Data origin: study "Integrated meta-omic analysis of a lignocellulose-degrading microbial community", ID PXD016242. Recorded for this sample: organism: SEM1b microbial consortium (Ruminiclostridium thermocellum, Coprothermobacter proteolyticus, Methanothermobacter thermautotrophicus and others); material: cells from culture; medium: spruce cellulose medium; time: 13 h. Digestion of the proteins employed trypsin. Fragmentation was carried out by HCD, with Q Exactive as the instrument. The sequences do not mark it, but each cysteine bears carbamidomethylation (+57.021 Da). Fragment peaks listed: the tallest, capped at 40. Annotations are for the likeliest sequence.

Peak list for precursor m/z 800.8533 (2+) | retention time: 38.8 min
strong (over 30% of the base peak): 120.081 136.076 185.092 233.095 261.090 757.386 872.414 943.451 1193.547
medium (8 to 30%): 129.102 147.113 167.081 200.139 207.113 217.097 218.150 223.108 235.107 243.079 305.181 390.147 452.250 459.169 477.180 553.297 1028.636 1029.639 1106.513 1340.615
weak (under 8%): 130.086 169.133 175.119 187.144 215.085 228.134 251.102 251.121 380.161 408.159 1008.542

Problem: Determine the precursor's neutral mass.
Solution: A neutral mass of 1599.692 Da follows from (m/z − 1.00728) × 2.

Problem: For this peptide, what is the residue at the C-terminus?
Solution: It is lysine (K).

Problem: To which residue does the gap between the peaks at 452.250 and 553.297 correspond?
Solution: The peaks are 101.047 apart, matching threonine (T) with residue mass 101.048.

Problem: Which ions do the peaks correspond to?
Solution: {"120.081": "F immonium", "129.102": "y(1)-H2O", "130.086": "y(1)-NH3", "136.076": "Y immonium", "147.113": "y(1)", "200.139": "y(2)-H2O", "207.113": "internal-FS-CO", "217.097": "internal-FS-H2O", "218.150": "y(2)", "223.108": "internal-SY-CO", "233.095": "a(2)", "235.107": "internal-FS", "243.079": "b(2)-H2O", "251.102": "internal-SY", "261.090": "b(2)", "305.181": "y(3)", "380.161": "a(3)", "390.147": "b(3)-H2O", "408.159": "b(3)", "452.250": "y(4)", "477.180": "b(4)-H2O", "553.297": "y(5)", "757.386": "y(7)", "872.414": "y(8)", "943.451": "y(9)", "1106.513": "y(10)", "1193.547": "y(11)", "1340.615": "y(12)"}

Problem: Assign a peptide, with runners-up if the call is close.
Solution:
1. EMFSYADGFTFSAK	firm, 99%